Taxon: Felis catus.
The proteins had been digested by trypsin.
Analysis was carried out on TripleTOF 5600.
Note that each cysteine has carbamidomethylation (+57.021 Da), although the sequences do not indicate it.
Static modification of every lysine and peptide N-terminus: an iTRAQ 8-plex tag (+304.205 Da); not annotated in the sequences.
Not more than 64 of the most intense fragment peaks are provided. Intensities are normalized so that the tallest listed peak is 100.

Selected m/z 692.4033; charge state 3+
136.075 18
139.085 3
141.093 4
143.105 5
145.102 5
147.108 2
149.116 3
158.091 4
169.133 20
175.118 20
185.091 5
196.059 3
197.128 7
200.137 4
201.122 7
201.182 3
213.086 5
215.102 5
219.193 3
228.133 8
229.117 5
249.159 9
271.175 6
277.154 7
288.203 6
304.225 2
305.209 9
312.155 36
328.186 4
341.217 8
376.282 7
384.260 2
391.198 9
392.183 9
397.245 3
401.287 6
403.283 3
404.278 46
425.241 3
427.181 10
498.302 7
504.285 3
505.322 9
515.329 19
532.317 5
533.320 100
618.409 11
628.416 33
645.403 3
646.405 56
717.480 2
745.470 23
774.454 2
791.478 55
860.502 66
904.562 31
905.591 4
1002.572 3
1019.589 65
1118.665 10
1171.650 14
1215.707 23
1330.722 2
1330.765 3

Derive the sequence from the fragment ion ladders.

The precursor appears at m/z 692.4033 with charge 3+; its neutral mass is 2074.188 Da.

Stepping through the y ions from the C-terminus, beginning from water plus a proton (19.018):
y1 175.118: +156.100 = R
y2 288.203: +113.085 = L/I
y3 401.287: +113.084 = L/I
y4 515.329: +114.042 = N
y5 628.416: +113.087 = L/I
y6 791.478: +163.062 = Y
y7 904.562: +113.084 = L/I
y8 1019.589: +115.027 = D
y9 1118.665: +99.076 = V
y10 1215.707: +97.042 = P
y11 1330.722: +115.015 = D
From: last y ion; to: whole peptide (MH+); difference: 744.47 = an unread stretch

For the b series, read from the N-terminus and start from a proton (1.007):
b1 404.278: +403.271 = V with the terminal +304.21
b2 533.320: +129.042 = E
b3 646.405: +113.085 = L/I
b4 745.470: +99.065 = V
b5 860.502: +115.032 = D
b(n) 1171.650: +311.148 = an unread stretch

We match the spectrum to VEIVDPVDIYLNLLR, calculated mass 2074.198 Da. Caveat: nothing in these steps tells L from I.

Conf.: 0.99
Fragment matches: 175.118 [y1], 288.203 [y2], 401.287 [y3], 515.329 [y4], 628.416 [y5], 791.478 [y6], 904.562 [y7], 1019.589 [y8], 1118.665 [y9], 1215.707 [y10], 1330.722 [y11], 404.278 [b1], 533.320 [b2], 646.405 [b3], 745.470 [b4], 860.502 [b5], 1171.650 [b8], 158.091 [y1-NH3], 271.175 [y2-NH3], 384.260 [y3-NH3], 498.302 [y4-NH3], 774.454 [y6-NH3], 1002.572 [y8-NH3], 376.282 [a1], 505.322 [a2], 618.409 [a3], 717.480 [a4], 169.133 [PV-CO internal], 185.091 [DP-CO internal], 197.128 [PV internal], 200.137 [LN-CO internal], 201.122 [DI-CO internal], 213.086 [DP internal], 215.102 [VD internal], 228.133 [LN internal], 229.117 [DI internal], 249.159 [IY-CO internal], 277.154 [IY internal], 312.155 [VDP internal], 328.186 [IVD internal], 341.217 [LNL internal], 391.198 [YLN internal], 392.183 [DIY internal], 425.241 [IVDP internal], 427.181 [DPVD internal], 504.285 [IYLN internal], 136.075 [Imm-Y]